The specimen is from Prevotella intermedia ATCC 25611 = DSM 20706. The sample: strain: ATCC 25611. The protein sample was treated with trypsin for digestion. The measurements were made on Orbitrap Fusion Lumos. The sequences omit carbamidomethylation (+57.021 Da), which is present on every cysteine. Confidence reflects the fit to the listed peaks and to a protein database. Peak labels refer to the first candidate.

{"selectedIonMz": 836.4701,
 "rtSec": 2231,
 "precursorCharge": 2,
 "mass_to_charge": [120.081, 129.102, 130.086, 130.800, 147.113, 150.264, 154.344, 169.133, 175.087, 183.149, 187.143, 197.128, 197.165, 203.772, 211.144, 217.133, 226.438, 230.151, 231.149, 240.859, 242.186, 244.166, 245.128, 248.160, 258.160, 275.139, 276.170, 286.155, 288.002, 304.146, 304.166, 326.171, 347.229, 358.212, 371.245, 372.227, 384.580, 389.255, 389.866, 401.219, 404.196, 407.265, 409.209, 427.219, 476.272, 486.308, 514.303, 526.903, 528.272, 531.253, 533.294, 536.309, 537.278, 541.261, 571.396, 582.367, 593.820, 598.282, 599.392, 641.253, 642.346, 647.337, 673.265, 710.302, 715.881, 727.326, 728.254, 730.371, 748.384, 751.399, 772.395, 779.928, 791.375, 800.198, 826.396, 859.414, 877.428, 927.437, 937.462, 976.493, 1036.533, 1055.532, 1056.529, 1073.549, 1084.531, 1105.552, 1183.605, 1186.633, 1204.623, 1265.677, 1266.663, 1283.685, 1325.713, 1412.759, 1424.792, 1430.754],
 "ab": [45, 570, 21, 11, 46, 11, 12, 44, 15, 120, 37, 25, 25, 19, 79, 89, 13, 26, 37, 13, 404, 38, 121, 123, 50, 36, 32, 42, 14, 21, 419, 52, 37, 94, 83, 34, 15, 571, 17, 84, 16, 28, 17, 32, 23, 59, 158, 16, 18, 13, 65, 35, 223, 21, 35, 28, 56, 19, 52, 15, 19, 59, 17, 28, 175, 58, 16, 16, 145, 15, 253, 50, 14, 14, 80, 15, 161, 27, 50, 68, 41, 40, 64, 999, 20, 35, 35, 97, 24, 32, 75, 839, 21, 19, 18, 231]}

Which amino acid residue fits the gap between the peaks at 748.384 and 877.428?
The residue matching the gap of 129.044 is glutamate (E), residue mass 129.043.

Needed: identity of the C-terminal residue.
K, lysine.

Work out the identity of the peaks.
y1 = 147.113 | y2 = 248.160 | y3 = 347.229 | y4 = 476.272 | y5 = 533.294 | y6 = 647.337 | y7 = 748.384 | y8 = 877.428 | y9 = 976.493 | y10 = 1073.549 | y10++ = 537.278 | y11 = 1186.633 | y11++ = 593.820 | y12 = 1283.685 | y12++ = 642.346 | y13 = 1430.754 | y13++ = 715.881 | y14++ = 779.928 | b2 = 242.186 | b3 = 389.255 | b4 = 486.308 | b5 = 599.392 | b12 = 1325.713 | b13 = 1424.792 | y1-H2O = 129.102 | y1-NH3 = 130.086 | y2-H2O = 230.151 | y7-H2O = 730.371 | y8-H2O = 859.414 | y10-H2O = 1055.532 | y10-NH3 = 1056.529 | y10-H2O++ = 528.272 | y12-H2O = 1265.677 | y12-NH3 = 1266.663 | b3-H2O = 371.245 | b3-NH3 = 372.227 | b5-NH3 = 582.367 | a5 = 571.396 | int. PV-CO = 169.133 | int. PL-CO = 183.149 | int. PV = 197.128 | int. PL = 211.144 | int. FP-CO = 217.133 | int. FP = 245.128 | int. KF = 276.170 | int. PVE = 326.171 | int. FPL = 358.212 | int. PLPV = 407.265 | int. PVET = 427.219 | int. PLPVE = 536.309 | int. PVETN = 541.261 | int. PVETNG = 598.282 | immonium F = 120.081

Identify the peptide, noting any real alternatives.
{"IKFPLPVETNGEVTK": "99%"}

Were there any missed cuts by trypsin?
Missed sites: 1, after K2.

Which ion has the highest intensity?
That's y10 at m/z 1073.549, in other words the last 10 residues (PVETNGEVTK), charge 1+.

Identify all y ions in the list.
y1, y2, y3, y4, y5, y6, y7, y8, y9, y10, y11, y12, y13 and y14.